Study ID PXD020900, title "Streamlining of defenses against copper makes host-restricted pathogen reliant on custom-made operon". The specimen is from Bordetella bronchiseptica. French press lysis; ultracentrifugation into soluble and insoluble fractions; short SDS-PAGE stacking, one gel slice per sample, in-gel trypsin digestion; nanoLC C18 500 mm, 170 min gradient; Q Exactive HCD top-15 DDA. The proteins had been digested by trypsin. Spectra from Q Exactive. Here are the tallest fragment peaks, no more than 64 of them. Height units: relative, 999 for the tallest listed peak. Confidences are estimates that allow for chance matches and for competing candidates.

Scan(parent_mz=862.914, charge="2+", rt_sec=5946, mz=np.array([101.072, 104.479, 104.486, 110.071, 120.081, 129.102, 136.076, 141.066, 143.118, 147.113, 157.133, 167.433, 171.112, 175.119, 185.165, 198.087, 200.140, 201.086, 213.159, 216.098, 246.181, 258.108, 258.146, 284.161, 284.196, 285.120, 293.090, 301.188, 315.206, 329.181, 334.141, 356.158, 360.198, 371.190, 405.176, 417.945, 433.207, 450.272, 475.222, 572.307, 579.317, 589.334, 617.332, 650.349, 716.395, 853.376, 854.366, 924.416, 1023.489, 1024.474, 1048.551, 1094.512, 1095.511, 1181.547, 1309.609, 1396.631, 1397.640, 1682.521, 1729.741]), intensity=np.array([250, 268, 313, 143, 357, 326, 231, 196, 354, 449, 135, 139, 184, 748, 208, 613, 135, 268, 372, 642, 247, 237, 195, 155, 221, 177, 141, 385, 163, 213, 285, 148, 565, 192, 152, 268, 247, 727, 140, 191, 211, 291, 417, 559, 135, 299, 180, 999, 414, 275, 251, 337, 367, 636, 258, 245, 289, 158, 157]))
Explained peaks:
| m/z | ion |
|---|---|
| 101.072 | imm(Q) |
| 136.076 | imm(Y) |
| 141.066 | b2-H2O |
| 175.119 | y1 |
| 198.087 | b3-H2O |
| 216.098 | b3 |
| 258.146 | SGL internal |
| 301.188 | a4 |
| 329.181 | b4 |
| 360.198 | y3 |
| 853.376 | y7 |
| 924.416 | y8 |
| 1023.489 | y9 |
| 1094.512 | y10 |
| 1095.511 | y10 isotope |
| 1181.547 | y11 |
| 1309.609 | y12 |
| 1396.631 | y13 |
| 1397.640 | y13 isotope |
Proposed sequence: ASGLSQSAVASYENGQR
Est. probability: 0.99
Mods: none
Molecular formula: C70H113N23O28
Calculated monoisotopic mass: 1723.8125 Da
Share of listed intensity explained: 44%
Cleavages seen: 10 of 16
Protein: Bacteriophage CI repressor protein (L490_0040, A0ABR4R8T0)
Location: 25-41
Organism: Bordetella bronchiseptica